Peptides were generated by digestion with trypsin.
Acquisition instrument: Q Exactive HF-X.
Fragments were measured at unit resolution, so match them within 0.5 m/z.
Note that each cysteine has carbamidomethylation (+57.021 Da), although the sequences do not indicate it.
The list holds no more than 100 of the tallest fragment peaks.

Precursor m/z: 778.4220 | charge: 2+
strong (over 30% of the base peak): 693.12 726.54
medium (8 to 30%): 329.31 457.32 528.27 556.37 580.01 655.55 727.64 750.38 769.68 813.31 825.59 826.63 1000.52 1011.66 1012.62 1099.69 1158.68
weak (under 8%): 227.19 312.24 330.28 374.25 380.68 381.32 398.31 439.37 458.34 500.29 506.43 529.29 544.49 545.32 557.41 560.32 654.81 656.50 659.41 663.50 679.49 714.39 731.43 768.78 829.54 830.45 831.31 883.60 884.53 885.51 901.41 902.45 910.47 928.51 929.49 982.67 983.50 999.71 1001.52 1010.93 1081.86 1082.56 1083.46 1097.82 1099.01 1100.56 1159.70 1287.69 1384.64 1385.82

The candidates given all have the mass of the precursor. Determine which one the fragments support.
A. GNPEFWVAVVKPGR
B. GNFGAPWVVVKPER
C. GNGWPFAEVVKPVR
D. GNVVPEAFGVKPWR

A fits best. The matched b and y ions number 21 for A, 11 for B, 5 for C and 6 for D.

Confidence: 0.99
Ion assignments:
693.12 → y(12)^2
726.54 → y(7)
556.37 → y(5)
825.59 → y(8)
457.32 → y(4)
1011.66 → y(9)
750.38 → y(13)^2
329.31 → y(3)
655.55 → y(6)
1012.62 → y(9) isotope
1099.69 → b(10)
580.01 → y(10)^2
1158.68 → y(10)
769.68 → p-H2O^2
813.31 → b(7)-NH3
1000.52 → b(9)
727.64 → y(7) isotope
826.63 → y(8) isotope
528.27 → b(5)-NH3
731.43 → b(6)
830.45 → b(7)
714.39 → b(6)-NH3
901.41 → b(8)
983.50 → b(9)-NH3
1159.70 → y(10) isotope
656.50 → y(6) isotope
1001.52 → b(9) isotope
884.53 → b(8)-NH3
1100.56 → b(10) isotope
557.41 → y(5) isotope
545.32 → b(5)
831.31 → b(7) isotope
1082.56 → b(10)-NH3
458.34 → y(4) isotope
902.45 → b(8) isotope
883.60 → b(8)-H2O
381.32 → b(4)-NH3
1287.69 → y(11)
982.67 → b(9)-H2O
885.51 → b(8)-NH3 isotope
312.24 → y(3)-NH3
439.37 → y(4)-H2O
529.29 → b(5)-NH3 isotope
1083.46 → b(10)-NH3 isotope